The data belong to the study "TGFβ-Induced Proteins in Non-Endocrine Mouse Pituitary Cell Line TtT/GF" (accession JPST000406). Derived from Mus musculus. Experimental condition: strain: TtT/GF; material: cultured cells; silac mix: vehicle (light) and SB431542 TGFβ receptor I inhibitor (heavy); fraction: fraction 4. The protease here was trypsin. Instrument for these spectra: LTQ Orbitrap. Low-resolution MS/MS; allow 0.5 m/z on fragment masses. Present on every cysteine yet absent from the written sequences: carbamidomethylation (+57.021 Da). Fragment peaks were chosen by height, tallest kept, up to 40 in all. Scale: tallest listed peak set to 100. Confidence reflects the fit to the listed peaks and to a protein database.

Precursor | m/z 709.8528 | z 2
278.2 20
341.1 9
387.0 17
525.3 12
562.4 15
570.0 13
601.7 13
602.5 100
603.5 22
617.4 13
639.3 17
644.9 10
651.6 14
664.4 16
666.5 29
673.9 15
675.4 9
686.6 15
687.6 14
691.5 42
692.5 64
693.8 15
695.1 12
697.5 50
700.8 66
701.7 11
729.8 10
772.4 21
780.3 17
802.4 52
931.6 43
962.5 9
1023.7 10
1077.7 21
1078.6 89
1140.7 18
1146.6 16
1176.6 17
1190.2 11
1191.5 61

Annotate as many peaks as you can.
* 341.1 = b3
* 525.3 = y4
* 617.4 = b5
* 639.3 = y5
* 700.8 = p-H2O²⁺
* 780.3 = b6
* 802.4 = y6
* 931.6 = y7
* 1023.7 = b8
* 1078.6 = y8
* 1191.5 = y9

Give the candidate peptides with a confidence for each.
VQIFEYNENTR(+6.02) (secure, 99%)

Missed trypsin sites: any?
No site was missed.

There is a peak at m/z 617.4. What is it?
Identity of m/z 617.4: b5 - the first 5 residues (VQIFE), charge 1+.

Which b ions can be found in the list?
b3, b5, b6 and b8.

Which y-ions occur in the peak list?
y4, y5, y6, y7, y8 and y9.